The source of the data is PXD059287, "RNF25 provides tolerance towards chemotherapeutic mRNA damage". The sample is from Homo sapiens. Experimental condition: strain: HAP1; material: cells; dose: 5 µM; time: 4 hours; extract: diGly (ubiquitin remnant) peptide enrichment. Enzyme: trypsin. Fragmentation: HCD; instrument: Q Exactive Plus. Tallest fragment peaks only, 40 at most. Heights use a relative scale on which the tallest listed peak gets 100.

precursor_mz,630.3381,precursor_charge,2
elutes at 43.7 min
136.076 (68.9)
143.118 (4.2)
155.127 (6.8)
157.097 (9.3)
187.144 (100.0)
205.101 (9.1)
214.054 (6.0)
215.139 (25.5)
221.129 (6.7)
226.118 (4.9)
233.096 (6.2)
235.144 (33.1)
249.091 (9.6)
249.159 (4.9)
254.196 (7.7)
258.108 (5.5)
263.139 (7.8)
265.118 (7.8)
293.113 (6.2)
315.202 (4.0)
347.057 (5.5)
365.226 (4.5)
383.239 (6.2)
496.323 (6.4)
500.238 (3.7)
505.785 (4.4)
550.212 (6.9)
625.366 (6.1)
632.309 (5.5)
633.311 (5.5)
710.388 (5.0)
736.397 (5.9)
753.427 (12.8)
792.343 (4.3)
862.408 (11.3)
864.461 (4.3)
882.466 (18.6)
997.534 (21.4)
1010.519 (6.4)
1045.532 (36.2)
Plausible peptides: unidentified